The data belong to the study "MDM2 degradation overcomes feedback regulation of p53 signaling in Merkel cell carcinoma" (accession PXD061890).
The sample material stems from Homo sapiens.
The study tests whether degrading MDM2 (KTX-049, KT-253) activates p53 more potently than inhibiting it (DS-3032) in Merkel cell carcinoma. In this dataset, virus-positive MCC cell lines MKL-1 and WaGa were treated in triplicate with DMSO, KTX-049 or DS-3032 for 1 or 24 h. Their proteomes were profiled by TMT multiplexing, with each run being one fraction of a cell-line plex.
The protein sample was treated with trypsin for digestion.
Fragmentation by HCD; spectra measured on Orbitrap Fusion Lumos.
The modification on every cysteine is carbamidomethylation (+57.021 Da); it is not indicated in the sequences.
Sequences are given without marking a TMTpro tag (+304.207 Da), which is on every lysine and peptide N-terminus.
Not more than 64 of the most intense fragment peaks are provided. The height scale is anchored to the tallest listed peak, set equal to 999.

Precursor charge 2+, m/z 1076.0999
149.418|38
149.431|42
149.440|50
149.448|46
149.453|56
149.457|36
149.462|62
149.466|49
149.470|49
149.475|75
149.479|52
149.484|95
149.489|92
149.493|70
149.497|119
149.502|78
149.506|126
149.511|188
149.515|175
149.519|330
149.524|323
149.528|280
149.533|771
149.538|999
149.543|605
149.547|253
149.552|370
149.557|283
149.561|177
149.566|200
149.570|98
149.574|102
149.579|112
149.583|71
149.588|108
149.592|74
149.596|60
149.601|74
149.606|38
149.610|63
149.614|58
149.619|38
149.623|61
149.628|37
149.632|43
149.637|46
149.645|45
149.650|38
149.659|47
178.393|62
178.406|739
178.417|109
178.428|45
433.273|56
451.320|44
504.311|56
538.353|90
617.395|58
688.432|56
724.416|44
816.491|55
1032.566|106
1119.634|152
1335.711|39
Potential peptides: {"QALAQSEPGQLADSK": "strong, 90%"}
Modifications: only the fixed ones | Molecular formula: C80[13C]14H157N21[15N]4O31 | Error: +1.1 ppm | Bond coverage: 9 of 14 | Protein match: DNA annealing helicase and endonuclease ZRANB3 (ZRANB3, Q5FWF4) | Species: Homo sapiens | Observed mass: 2150.185 Da | Residues whose order the peaks leave open: S6-E7, P8-L11, A12-D13
Fragment annotation: 433.273 is b1 | 451.320 is y1 | 504.311 is b2 | 538.353 is y2 | 617.395 is b3 | 688.432 is b4 | 724.416 is y4 | 816.491 is b5 | 1032.566 is b7 | 1119.634 is y8 | 1335.711 is y10